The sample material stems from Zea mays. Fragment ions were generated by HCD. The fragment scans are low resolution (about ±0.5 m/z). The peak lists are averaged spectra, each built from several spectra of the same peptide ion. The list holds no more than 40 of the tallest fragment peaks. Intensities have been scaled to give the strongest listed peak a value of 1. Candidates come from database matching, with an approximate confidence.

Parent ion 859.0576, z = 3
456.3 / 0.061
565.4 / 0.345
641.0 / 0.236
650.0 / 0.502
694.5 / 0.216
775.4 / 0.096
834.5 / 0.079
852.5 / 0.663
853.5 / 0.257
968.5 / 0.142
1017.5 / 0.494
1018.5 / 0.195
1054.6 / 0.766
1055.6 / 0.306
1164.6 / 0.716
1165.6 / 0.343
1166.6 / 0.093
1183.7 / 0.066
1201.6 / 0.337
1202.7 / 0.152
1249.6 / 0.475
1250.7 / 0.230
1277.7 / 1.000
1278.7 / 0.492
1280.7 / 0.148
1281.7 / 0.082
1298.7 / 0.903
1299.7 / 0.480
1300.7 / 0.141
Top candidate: DSDEDGRLEFLPFSDGTEAGYVR
Certainty: very likely
PTMs: none; Chemical formula: C111H163N29O42; Share of listed intensity explained: 89%; Bond coverage: 9 of 22
Fragment assignments: {"1277.7": "b11", "1298.7": "y12", "1054.6": "y10", "1164.6": "b10", "852.5": "y8", "650.0": "y12 2+", "1017.5": "b9", "1278.7": "b11 M+1", "1299.7": "y12 M+1", "565.4": "y5", "1165.6": "b10 M+1", "1201.6": "y11", "1055.6": "y10 M+1", "853.5": "y8 M+1", "641.0": "y12-H2O 2+", "694.5": "y6", "1018.5": "b9 M+1", "1202.7": "y11 M+1", "1280.7": "y12-H2O", "775.4": "b7", "1281.7": "y12-H2O M+1", "834.5": "y8-H2O", "1183.7": "y11-H2O"}